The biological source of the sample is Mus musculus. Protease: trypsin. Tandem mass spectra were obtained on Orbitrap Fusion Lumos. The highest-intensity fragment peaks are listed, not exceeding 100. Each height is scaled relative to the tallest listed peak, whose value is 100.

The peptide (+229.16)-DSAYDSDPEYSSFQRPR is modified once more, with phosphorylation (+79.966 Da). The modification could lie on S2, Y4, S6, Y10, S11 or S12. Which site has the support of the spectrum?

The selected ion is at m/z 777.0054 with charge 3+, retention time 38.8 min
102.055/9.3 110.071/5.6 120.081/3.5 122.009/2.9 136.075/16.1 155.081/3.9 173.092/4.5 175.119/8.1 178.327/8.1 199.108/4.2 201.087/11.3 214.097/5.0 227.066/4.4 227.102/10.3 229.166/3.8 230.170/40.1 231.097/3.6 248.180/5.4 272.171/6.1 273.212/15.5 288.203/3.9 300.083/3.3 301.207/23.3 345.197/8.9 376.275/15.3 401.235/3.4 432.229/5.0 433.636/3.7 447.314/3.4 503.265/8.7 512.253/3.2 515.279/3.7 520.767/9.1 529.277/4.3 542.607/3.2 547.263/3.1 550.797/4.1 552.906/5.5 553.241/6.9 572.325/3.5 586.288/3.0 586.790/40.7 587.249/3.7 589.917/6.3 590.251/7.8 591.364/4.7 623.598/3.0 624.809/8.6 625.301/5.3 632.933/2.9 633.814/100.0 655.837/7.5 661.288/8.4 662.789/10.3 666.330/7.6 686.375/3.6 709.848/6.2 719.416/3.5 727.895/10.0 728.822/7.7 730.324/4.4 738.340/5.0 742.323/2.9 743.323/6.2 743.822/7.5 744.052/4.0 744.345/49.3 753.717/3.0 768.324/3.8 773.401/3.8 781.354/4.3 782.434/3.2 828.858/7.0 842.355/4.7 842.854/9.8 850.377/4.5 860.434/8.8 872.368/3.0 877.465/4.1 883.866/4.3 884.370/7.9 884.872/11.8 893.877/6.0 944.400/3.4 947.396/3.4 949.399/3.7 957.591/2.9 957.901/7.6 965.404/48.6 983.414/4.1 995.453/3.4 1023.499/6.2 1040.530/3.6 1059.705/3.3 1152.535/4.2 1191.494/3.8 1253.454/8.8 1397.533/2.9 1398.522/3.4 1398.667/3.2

The site is S6, and the peptide is written (+229.16)-DSAYDS(+79.97)DPEYSSFQRPR. Checked against b4 at 666.330 and b5 at 781.354: S6 fits, no fit for Y4. b2 at 432.229, b3 at 503.265 and b4 at 666.330 will fit S6 but will not fit S2. The ions y8 2+ at 520.767, y10 2+ at 633.814 and y8 at 1040.530 fit S6 and not Y10.

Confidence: very strong
Peak identities: 633.814 (y10 2+), 744.345 (parent-H3PO4 3+), 965.404 (b7-H3PO4), 230.170 (tag ion), 136.075 (Y immonium), 227.102 (int PE), 102.055 (E immonium), 520.767 (y8 2+), 345.197 (b1), 860.434 (y7-NH3), 503.265 (b3), 624.809 (y10-H2O 2+), 175.119 (y1), 666.330 (b4), 1023.499 (y8-NH3), 272.171 (y2), 625.301 (y10-NH3 2+), 432.229 (b2), 850.377 (b6-H3PO4), 781.354 (b5), 1152.535 (y9-NH3), 199.108 (int PE-CO), 877.465 (y7), 1191.494 (b9-H3PO4), 773.401 (y6-NH3), 1040.530 (y8), 686.375 (y5-NH3), 120.081 (F immonium), 512.253 (y8-NH3 2+)